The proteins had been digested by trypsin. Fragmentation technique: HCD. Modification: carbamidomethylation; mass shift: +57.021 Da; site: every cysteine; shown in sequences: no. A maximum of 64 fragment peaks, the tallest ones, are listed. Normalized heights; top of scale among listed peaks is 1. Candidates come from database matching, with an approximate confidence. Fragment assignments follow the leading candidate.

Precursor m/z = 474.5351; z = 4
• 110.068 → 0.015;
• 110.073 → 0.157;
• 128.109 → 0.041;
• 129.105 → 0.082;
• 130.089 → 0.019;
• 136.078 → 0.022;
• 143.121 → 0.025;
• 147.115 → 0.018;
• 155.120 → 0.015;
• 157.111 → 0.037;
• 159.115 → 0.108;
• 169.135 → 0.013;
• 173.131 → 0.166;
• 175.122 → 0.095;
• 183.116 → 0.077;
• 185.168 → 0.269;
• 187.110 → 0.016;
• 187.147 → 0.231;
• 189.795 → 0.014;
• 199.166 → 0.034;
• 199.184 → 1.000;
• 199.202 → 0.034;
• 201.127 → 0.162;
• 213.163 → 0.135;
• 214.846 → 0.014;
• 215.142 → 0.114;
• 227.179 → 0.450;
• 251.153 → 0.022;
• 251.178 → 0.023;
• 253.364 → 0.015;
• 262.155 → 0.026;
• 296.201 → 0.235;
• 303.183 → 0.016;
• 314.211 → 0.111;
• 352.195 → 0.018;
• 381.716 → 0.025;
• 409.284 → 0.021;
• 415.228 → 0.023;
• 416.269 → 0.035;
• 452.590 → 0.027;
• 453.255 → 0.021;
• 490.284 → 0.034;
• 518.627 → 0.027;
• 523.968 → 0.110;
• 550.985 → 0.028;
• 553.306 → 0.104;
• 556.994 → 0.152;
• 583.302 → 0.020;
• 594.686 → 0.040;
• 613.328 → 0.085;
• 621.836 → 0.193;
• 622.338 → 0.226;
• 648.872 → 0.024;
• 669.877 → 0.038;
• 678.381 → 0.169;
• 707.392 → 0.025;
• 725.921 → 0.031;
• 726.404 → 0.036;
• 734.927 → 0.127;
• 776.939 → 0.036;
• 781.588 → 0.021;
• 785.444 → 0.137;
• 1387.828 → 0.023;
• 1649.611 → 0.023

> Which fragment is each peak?
175.122 → y1 +R
262.155 → y2 +S
381.716 → y6^2
553.306 → y9^2 +TLE
621.836 → y10^2 +H
678.381 → y11^2 +L
452.590 → y11^3
734.927 → y12^2 +L
490.284 → y12^3
785.444 → y13^2 +T
523.968 → y13^3
556.994 → y14^3 +V
594.686 → y15^3 +L
227.179 → b2 +IL
157.111 → y1-H2O
613.328 → y10-NH3^2
725.921 → y12-H2O^2
726.404 → y12-NH3^2
776.939 → y13-NH3^2
409.284 → b4-H2O
199.184 → a2
173.131 → internal VT-CO
183.116 → internal VT-H2O
185.168 → internal LV-CO
187.147 → internal TL-CO
201.127 → internal VT
213.163 → internal LV
215.142 → internal TL
251.153 → internal LH
296.201 → internal LVT-H2O
314.211 → internal LVT
110.073 → immonium H
622.338 → y10^2+i

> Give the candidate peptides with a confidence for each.
ILVTLLHTLERMGRSR
Match confidence: very strong, 99%

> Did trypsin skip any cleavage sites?
Missed sites: 2, after R11 and R14.

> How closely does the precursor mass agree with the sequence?
The theoretical value, m/z 474.5306, yields a relative error of +9.4 ppm.

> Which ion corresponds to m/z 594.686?
The ion observed at m/z 594.686 is y15^3. It represents the last 15 residues (LVTLLHTLERMGRSR), charge 3+.

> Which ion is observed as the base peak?
Ion: a2. m/z: 199.184. Corresponds to the first 2 residues (IL), charge 1+, minus CO.